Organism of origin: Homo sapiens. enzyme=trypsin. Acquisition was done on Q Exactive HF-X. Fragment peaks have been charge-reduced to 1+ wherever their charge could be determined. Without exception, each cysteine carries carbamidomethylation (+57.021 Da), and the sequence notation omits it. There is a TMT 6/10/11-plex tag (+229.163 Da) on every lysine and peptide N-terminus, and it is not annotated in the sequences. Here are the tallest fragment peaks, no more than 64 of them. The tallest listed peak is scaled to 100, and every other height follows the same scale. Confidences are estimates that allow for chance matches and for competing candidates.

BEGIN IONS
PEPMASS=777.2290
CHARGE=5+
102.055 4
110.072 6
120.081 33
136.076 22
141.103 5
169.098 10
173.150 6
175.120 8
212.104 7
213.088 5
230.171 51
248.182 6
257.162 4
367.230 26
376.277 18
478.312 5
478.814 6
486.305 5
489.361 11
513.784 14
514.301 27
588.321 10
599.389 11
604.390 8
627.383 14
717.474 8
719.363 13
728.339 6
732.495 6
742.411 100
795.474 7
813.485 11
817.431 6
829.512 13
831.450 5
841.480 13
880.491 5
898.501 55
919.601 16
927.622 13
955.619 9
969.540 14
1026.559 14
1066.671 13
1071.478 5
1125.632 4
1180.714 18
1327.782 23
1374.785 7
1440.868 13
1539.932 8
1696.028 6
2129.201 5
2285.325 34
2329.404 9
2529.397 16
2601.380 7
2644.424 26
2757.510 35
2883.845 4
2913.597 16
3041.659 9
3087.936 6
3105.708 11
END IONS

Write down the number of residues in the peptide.
Its length is 29 residues.

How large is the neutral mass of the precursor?
Taking the proton mass 1.00728 off the m/z and then multiplying by 5 gives 3881.109 Da.

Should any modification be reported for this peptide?
No, there is none to report.

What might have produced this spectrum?
HFIDVGAGVIDEDYRGNVGVVLFNFGKEK
Match probability: 99%
Runners-up: none

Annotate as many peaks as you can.
mz,ion
102.055,Imm-E
110.072,Imm-H
120.081,Imm-F
136.076,Imm-Y
230.171,whole tag
367.230,b(1)
376.277,y(1)
486.305,a(2)
513.784,b(8)^2+
514.301,b(2)
599.389,a(3)
627.383,b(3)
742.411,b(4)
813.485,a(5)
841.480,b(5)
880.491,b(6)-H2O
898.501,b(6)
919.601,y(4)
969.540,b(7)
1026.559,b(8)
1066.671,y(5)
1125.632,b(9)
1180.714,y(6)
1327.782,y(7)
1440.868,y(8)
1539.932,y(9)
1696.028,y(11)
2285.325,y(16)
2529.397,y(18)
2644.424,y(19)
2757.510,y(20)
2913.597,y(22)
3041.659,y(24)

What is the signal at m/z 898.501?
You are looking at b(6) at m/z 898.501, which corresponds to the first 6 residues (HFIDVG), charge 1+.

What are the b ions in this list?
b1, b2, b3, b4, b5, b6, b7, b8 and b9.